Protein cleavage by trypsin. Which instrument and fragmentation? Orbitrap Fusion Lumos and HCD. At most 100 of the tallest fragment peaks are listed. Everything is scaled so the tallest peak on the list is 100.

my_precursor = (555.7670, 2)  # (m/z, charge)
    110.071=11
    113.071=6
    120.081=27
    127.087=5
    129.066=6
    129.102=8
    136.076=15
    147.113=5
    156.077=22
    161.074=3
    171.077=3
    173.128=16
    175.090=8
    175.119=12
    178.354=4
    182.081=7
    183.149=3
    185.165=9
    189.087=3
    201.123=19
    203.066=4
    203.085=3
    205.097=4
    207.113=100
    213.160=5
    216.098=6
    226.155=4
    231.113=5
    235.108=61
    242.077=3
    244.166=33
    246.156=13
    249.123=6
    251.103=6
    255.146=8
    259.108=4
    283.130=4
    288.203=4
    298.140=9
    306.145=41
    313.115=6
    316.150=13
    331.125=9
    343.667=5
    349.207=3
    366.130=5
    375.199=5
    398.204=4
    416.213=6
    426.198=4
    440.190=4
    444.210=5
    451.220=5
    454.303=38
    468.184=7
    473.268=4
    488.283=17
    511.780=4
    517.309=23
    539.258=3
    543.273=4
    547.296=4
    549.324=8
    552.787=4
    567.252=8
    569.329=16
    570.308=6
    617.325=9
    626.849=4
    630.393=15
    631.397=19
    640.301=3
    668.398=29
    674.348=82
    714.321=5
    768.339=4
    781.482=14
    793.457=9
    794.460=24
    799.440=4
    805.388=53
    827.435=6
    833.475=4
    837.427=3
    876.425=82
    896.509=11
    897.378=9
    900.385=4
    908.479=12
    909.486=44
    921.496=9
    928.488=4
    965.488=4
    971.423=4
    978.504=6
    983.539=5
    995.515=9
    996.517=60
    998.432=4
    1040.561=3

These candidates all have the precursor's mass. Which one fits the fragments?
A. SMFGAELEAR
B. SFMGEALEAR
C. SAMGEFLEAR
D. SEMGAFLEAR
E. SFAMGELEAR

E, which is SFAMGELEAR. b and y ions matched: 5 for A, 6 for B, 4 for C, 4 for D and 10 for E.

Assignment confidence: very strong, 99%
Fragment ions: 175.119 = y1 +R | 246.156 = y2 +A | 375.199 = y3 +E | 488.283 = y4 +L | 617.325 = y5 +E | 674.348 = y6 +G | 805.388 = y7 +M | 876.425 = y8 +A | 235.108 = b2 +SF | 306.145 = b3 +A | 207.113 = a2 | 120.081 = Imm-F
Likely interfering peptide: AGSDLVDPLPK, 2+, precursor 556.30. Ions: 129.066 = b2 | 147.113 = y1 | 216.098 = b3 | 244.166 = y2 | 331.125 = b4 | 444.210 = b5 | 454.303 = y4 | 569.329 = y5 | 668.398 = y6 | 781.482 = y7 | 896.509 = y8 | 965.488 = b10 | 983.539 = y9 | 1040.561 = y10